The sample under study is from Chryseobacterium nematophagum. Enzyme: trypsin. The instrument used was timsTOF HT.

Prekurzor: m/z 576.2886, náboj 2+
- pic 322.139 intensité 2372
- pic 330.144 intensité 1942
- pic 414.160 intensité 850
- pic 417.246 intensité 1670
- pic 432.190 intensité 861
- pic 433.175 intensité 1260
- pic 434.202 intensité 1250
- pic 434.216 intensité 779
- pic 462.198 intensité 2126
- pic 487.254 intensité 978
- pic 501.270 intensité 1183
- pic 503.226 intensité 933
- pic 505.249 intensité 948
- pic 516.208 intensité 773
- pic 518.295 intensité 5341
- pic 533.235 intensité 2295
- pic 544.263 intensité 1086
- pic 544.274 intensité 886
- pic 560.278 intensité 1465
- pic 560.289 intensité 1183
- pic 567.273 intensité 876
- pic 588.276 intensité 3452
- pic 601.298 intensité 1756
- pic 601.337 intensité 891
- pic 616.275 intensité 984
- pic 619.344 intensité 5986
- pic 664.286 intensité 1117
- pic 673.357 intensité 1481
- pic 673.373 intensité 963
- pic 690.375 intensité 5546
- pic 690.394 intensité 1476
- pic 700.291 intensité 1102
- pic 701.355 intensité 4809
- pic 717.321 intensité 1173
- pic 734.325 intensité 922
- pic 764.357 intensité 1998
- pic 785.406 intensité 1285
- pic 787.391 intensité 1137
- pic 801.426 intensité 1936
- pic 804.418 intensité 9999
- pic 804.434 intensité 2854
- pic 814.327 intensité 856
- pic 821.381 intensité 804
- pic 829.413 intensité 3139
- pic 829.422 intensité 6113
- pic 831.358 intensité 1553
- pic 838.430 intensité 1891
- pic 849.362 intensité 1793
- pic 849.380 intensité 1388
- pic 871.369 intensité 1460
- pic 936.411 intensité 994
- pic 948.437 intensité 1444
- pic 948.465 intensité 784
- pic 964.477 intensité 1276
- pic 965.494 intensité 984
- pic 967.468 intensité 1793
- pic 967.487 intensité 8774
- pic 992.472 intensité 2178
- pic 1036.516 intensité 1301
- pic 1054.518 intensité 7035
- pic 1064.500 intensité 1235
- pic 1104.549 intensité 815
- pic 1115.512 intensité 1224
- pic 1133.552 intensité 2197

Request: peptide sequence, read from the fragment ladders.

The precursor at m/z 576.2886 with charge 2+ has a neutral mass of 1150.563 Da.

The y ions, taken from the C-terminus, build up from water plus a proton (19.018):
y? 417.246: +398.228 = a stretch of undetermined residues
y? 518.295: +101.049 = T
y? 619.344: +101.049 = T
y? 690.375: +71.031 = A
y? 804.418: +114.043 = N
y? 967.487: +163.069 = Y
y? 1054.518: +87.031 = S
The gap from the last y ion to the whole peptide (MH+) is 97.05, which corresponds to P

We read the b series from the N-terminus, starting from a proton (1.007):
b? 462.198: +461.191 = a stretch of undetermined residues
b? 533.235: +71.037 = A
b? 849.380: +316.145 = possibly C(+57.02) + R (order not shown)
b? 948.437: +99.057 = V
Remainder from the last b ion to MH+ minus water: 185.12 = possibly G + K (order not shown)

Between the cleavages of b 849.380 and y 417.246, by the precursor mass: 114.05 = N

Together the steps give PSYNATTNV[185.12], with each open stretch written as its mass.

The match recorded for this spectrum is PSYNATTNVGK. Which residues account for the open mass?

185.12: GK, 185.116 by calculation
The peptide's calculated mass is 1150.562 Da.

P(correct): 0.99
Annotated peaks: 330.144 b3-18 | 417.246 y4 | 434.202 a4 | 462.198 b4 | 501.270 y5-17 | 516.208 b5-17 | 518.295 y5 | 533.235 b5 | 567.273 prec-18^2+ | 601.337 y6-18 | 616.275 b6-18 | 619.344 y6 | 673.357 y7-17 | 690.375 y7 | 717.321 b7-18 | 787.391 y8-17 | 804.418 y8 | 821.381 a8 | 831.358 b8-18 | 849.380 b8 | 948.437 b9 | 967.487 y9 | 1036.516 y10-18 | 1054.518 y10